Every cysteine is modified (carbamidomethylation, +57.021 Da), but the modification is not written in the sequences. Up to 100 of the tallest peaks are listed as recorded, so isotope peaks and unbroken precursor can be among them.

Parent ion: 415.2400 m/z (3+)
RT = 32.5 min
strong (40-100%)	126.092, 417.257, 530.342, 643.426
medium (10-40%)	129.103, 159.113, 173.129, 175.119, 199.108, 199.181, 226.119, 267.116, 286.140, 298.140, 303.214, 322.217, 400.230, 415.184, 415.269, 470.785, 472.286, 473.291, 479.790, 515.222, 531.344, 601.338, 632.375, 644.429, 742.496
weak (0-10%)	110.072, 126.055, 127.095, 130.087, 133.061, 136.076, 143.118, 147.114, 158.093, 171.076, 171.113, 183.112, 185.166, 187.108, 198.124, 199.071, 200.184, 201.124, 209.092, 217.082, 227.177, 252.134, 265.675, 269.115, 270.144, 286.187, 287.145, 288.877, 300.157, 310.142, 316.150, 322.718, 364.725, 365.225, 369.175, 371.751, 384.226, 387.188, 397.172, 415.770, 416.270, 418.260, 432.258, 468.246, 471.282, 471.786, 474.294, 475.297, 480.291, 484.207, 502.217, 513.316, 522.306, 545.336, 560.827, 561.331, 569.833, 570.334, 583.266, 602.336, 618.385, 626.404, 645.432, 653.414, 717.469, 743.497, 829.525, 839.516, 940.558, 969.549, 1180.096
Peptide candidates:
#1 [Acetyl]-DKESVLLNKR | 0.98
Modifications: acetylation on the N-terminus; Elemental formula: C53H94N16O18; Calculated mass: 1242.6932 Da; Mass error: +4.0 ppm; Matched intensity: 52%; Bonds covered: 8 of 9; Measured neutral mass: 1242.698 Da
Identified fragments: 158.09 is y1-NH3, 159.11 is internal-SV-CO, 175.12 is y1, 187.11 is internal-SV, 199.07 is internal-ES-H2O, 199.18 is internal-LL-CO, 200.18 is internal-LL-CO M+1, 217.08 is internal-ES, 227.18 is internal-LL, 265.68 is y4++, 269.12 is b2-NH3, 286.14 is b2, 286.19 is y2-NH3, 287.15 is b2 M+1, 298.14 is internal-ESV-H2O, 303.21 is y2, 316.15 is internal-ESV, 322.22 is y5++, 322.72 is y5++ M+1, 371.75 is y6++, 387.19 is a3, 397.17 is b3-H2O, 400.23 is y3-NH3, 417.26 is y3, 418.26 is y3 M+1, 470.79 is y8-H2O++, 479.79 is y8++, 480.29 is y8++ M+1, 484.21 is b4-H2O, 502.22 is b4, 513.32 is y4-NH3, 530.34 is y4, 531.34 is y4 M+1, 626.40 is y5-NH3, 643.43 is y5, 644.43 is y5 M+1, 645.43 is y5 M+2, 742.50 is y6, 743.50 is y6 M+1, 829.53 is y7, 940.56 is y8-H2O

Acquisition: Sample species: Homo sapiens. For digestion, trypsin was used. The peptide ions were fragmented by HCD.